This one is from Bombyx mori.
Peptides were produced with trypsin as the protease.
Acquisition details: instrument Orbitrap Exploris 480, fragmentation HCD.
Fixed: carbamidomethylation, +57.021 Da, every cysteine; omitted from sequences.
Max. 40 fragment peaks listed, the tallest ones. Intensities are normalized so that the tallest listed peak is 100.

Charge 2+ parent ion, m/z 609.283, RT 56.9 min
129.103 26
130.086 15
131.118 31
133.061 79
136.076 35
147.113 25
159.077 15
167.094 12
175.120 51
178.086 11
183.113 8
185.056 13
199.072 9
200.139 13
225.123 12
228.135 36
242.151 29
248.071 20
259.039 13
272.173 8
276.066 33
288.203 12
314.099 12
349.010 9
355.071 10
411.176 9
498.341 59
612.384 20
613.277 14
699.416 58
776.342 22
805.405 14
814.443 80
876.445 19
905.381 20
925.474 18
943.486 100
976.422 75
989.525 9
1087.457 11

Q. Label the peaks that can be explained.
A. 136.076 imm Y | 175.120 y1 | 225.123 b2-NH3 | 242.151 b2 | 613.277 y5 | 776.342 y6 | 905.381 y7 | 976.422 y8 | 1087.457 y9-NH3

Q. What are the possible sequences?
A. LQAEYSMGYR (99%)
Apparently also in the isolation window: DCEDSNPLIR, charge 2, m/z 609.78; its peaks: 276.066 b2 | 288.203 y2 | 498.341 y4 | 612.384 y5 | 699.416 y6 | 814.443 y7 | 943.486 y8